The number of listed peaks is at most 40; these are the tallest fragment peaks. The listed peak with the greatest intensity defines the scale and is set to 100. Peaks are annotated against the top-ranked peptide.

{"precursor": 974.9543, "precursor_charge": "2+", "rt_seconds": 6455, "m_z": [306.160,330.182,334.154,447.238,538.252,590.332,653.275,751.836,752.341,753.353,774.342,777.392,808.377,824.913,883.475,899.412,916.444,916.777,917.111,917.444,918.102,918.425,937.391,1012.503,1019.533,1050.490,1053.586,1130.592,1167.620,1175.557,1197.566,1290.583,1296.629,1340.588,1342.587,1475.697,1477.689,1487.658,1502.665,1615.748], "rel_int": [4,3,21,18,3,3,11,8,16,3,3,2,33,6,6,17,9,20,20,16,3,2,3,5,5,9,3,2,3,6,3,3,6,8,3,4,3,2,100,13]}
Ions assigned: 306.160 a2 | 334.154 b2 | 447.238 b3 | 538.252 y4 | 653.275 y5 | 751.836 y12(2+) | 752.341 y6 | 774.342 b6 | 808.377 y13(2+) | 899.412 y7 | 1012.503 y8 | 1050.490 b8 | 1175.557 y9 | 1197.566 b9 | 1290.583 y10 | 1296.629 b10 | 1502.665 y12 | 1615.748 y13
Best hit: FWLPDDYIFVDDFEK
Estimated probability: 0.99
Next best: none
Mods: none; Formula: C96H125N17O27; Error: +0.5 ppm; Explained intensity: 68%; Backbone bonds with an ion: 9 of 14; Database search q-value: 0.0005; Observed mass: 1947.894 Da; Order not fixed by the main ion series: F1-W2, P4-D5, D12-K15

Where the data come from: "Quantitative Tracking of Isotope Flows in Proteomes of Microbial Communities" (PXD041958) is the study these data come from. Chemoautotrophic acid mine drainage biofilms grown in laboratory bioreactors with (15NH4)2SO4 as nitrogen source; whole-cell protein extract digested and analysed by LC-MS/MS on an LTQ Orbitrap Velos with Orbitrap MS2. Sample details: organism: acid mine drainage microbial community; material: biofilm; time: time point 0; setting: laboratory bioreactor, 40 °C, aerobic. The sample was digested using trypsin. Spectra were acquired by CID fragmentation; the instrument was LTQ Orbitrap Velos.